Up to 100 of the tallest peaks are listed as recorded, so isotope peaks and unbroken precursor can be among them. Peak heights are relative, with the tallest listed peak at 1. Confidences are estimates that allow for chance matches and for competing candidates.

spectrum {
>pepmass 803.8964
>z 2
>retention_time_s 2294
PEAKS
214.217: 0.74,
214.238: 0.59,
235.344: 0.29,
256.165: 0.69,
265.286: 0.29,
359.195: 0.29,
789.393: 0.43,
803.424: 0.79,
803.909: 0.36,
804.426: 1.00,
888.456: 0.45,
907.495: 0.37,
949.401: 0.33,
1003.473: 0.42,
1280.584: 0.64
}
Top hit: ALAAGGYDVEK(+42.01)NNSR, fairly confident
Modifications: acetylation on K11 | Error: +2.2 ppm | Matched intensity: 34% | Backbone bonds with an ion: 5 of 14 | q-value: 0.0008 | From protein: Histone H1.5 (H1-5, P16401) | Protein positions: 68-82 | Observed mass: 1605.778 Da | Stretches of unproven order: A1-A3, G5-Y7, E10-R15
Assignments:
m/z 256.17: b3
m/z 789.39: y6
m/z 888.46: y7
m/z 1003.47: y8
m/z 1280.58: y11

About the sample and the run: The material is from Homo sapiens. The sample: strain: HepG2; material: cells; health: hepatoblastoma; genotype: wild type; extract: lysine acetylation peptide enrichment (pan anti-Kac). The proteins were cleaved with trypsin. Run on Q Exactive HF, fragmented with HCD.